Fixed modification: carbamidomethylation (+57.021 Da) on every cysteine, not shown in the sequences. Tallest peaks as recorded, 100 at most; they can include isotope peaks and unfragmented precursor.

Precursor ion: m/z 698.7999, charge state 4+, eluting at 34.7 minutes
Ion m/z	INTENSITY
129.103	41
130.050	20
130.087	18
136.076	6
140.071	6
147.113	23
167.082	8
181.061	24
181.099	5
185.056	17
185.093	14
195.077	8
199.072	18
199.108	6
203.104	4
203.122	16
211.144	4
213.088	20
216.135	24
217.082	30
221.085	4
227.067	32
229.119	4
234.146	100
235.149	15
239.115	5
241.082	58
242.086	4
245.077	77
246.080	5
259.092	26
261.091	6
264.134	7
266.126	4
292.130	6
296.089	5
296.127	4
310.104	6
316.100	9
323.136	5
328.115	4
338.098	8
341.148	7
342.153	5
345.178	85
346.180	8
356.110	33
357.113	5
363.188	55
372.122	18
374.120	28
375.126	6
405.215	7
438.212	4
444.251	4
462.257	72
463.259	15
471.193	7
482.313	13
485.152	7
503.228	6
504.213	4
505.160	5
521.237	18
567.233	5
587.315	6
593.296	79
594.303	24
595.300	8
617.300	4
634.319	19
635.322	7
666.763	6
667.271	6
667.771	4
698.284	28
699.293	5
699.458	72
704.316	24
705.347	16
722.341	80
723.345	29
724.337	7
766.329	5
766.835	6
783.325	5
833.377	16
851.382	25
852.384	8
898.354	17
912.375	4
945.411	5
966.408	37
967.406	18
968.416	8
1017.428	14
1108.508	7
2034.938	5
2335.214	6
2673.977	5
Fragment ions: 129.10 is y1-H2O, 130.09 is y1-NH3, 147.11 is y1, 181.10 is TP-H2O internal, 199.07 is SE-H2O internal, 199.11 is TP internal, 203.10 is a2, 211.14 is PL internal, 213.09 is b2-H2O, 216.14 is y2-H2O, 217.08 is SE internal, 227.07 is ED-H2O internal, 229.12 is VE internal, 234.15 is y2, 235.15 is y2 13C, 239.12 is TH internal, 241.08 is EE-H2O internal, 242.09 is EE-H2O internal 13C, 245.08 is ED internal, 246.08 is ED internal 13C, 259.09 is EE internal, 261.09 is EM internal, 266.13 is HQ internal, 341.15 is b3-H2O, 345.18 is y3-H2O, 346.18 is y3-H2O 13C, 356.11 is EED-H2O internal, 357.11 is EED-H2O internal 13C, 363.19 is y3, 374.12 is EED internal, 375.13 is EED internal 13C, 438.21 is ATHQ internal, 444.25 is y4-H2O, 462.26 is y4, 463.26 is y4 13C, 505.16 is DEEM internal, 593.30 is y5, 594.30 is y5 13C, 722.34 is y6, 723.35 is y6 13C, 833.38 is y7-H2O, 851.38 is y7, 852.38 is y7 13C, 966.41 is y8, 967.41 is y8 13C, 968.42 is y8 13C2
Putative peptide: ETQTPLATHQSEEDEEDEEMVESK isolated at M+1
Estimated probability: 0.90
Chemical formula: C112H175N29O52S
Matched intensity: 68%
Backbone bonds with an ion: 8 of 23
Organism: Homo sapiens
Observed mass: 2791.170 Da (M+1 peak)

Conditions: The origin of the sample is Homo sapiens. Enzyme: trypsin. Note that fragmentation was by HCD.